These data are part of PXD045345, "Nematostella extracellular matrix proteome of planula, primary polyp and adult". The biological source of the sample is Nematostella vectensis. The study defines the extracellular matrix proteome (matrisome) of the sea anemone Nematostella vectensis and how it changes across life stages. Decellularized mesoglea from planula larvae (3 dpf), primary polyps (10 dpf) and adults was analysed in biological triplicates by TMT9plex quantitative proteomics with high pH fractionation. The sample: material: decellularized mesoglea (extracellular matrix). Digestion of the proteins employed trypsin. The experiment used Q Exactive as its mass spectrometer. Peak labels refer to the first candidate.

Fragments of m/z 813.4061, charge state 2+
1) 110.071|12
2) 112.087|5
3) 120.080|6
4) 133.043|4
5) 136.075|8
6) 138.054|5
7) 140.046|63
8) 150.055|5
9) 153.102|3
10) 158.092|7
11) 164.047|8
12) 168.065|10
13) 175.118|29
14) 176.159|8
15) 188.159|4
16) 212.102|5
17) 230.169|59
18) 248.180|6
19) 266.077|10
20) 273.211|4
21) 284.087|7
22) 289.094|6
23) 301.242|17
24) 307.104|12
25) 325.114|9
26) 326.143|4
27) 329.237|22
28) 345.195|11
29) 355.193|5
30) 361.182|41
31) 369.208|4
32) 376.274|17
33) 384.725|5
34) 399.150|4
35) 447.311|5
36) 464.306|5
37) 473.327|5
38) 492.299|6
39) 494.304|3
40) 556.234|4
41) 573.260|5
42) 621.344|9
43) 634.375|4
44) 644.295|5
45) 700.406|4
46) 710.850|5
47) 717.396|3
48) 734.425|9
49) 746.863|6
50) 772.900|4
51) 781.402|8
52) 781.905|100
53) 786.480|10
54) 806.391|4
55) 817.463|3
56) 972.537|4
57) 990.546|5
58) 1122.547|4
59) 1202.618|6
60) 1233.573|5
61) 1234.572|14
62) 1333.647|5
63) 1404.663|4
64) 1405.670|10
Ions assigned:
m/z 175.118: y1 +R
m/z 361.182: y3 +GE
m/z 573.260: y5 +PD
m/z 644.295: y6 +A
m/z 329.237: b1 +[TMT6plex]-V
m/z 492.299: b2 +Y
m/z 621.344: b3 +E
m/z 734.425: b4 +L
m/z 158.092: y1-NH3
m/z 556.234: y5-NH3
m/z 1233.573: y11-CH4SO
m/z 817.463: b5-CH4SO
m/z 301.242: a1
m/z 464.306: a2
m/z 781.402: prec-CH4SO 2+
m/z 399.150: internal-PDGE
m/z 112.087: imm(R-NH3)
m/z 136.075: imm(Y)
m/z 230.169: intact tag
Likeliest peptide: [TMT6plex]-VYELM[Oxidation]TAPDGER
Confidence: near certain, 99%
Alternatives: none close
PTMs: a TMT 6/10/11-plex tag on the N-terminus and oxidation on M5; Formula: C67[13C]4H113N16[15N]O24S; Calculated mass: 1624.7970 Da; Explained intensity: 37%; Bonds covered: 8 of 11; Observed mass: 1624.798 Da